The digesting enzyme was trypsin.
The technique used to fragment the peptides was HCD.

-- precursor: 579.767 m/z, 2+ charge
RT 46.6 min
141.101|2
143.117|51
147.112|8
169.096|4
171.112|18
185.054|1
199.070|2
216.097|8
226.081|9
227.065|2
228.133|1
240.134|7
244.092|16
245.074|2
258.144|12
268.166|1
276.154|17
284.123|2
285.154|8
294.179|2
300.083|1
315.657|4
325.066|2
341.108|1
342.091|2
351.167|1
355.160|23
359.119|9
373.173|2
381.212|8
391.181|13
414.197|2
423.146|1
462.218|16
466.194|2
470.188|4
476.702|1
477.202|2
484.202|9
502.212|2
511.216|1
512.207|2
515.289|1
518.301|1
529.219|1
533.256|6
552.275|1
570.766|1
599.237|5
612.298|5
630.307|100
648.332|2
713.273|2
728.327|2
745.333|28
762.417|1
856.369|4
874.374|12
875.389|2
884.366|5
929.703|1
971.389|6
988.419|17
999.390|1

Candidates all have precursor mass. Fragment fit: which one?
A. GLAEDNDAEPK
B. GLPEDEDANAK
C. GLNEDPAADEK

It is C, GLNEDPAADEK. Totals of matched b and y ions: 3 for A, 4 for B and 15 for C.

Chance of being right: 99%
Fragment ions: 141.101 -> int(PA-CO) | 143.117 -> a2 | 147.112 -> y1 | 169.096 -> int(PA) | 171.112 -> b2 | 216.097 -> int(NE-CO) | 226.081 -> int(NE-H2O) | 227.065 -> int(ED-H2O) | 228.133 -> int(LN) | 240.134 -> int(PAA) | 244.092 -> int(NE) | 245.074 -> int(ED) | 258.144 -> y2-H2O | 276.154 -> y2 | 284.123 -> int(DPA) | 285.154 -> b3 | 315.657 -> y6(2+) | 341.108 -> int(NED-H2O) | 355.160 -> int(DPAA) | 359.119 -> int(NED) | 373.173 -> y7(2+) | 391.181 -> y3 | 414.197 -> b4 | 462.218 -> y4 | 484.202 -> int(PAADE) | 511.216 -> b5-H2O | 529.219 -> b5 | 533.256 -> y5 | 612.298 -> y6-H2O | 630.307 -> y6 | 745.333 -> y7 | 856.369 -> y8-H2O | 874.374 -> y8 | 971.389 -> y9-NH3 | 988.419 -> y9